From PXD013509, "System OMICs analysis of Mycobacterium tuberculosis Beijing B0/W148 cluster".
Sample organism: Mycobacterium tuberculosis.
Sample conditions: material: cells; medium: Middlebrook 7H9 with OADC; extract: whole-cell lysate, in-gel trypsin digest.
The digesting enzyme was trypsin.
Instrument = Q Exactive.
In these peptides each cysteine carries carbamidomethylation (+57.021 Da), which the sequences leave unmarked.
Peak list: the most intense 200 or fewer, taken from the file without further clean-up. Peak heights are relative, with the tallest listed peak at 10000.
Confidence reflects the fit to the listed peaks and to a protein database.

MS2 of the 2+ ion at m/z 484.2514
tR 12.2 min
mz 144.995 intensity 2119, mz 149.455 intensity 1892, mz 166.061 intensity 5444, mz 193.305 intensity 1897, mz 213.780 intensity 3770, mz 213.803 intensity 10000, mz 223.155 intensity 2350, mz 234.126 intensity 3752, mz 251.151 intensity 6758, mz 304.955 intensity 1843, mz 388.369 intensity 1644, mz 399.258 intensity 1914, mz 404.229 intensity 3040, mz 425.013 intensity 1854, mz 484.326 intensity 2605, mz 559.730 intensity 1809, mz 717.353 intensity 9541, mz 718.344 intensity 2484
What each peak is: y4 = 404.23; y7 = 717.35; b2 = 251.15; a2 = 223.16
Ranking:
- IHPTDAASR, 90%
Formula: C40H66N14O14
Monoisotopic mass: 966.4883 Da
Mass error: -0.0 ppm
Backbone bonds with an ion: 2 of 8
Precursor neutral mass: 966.488 Da
Order taken from the database: I1-H2, P3-D5, A6-R9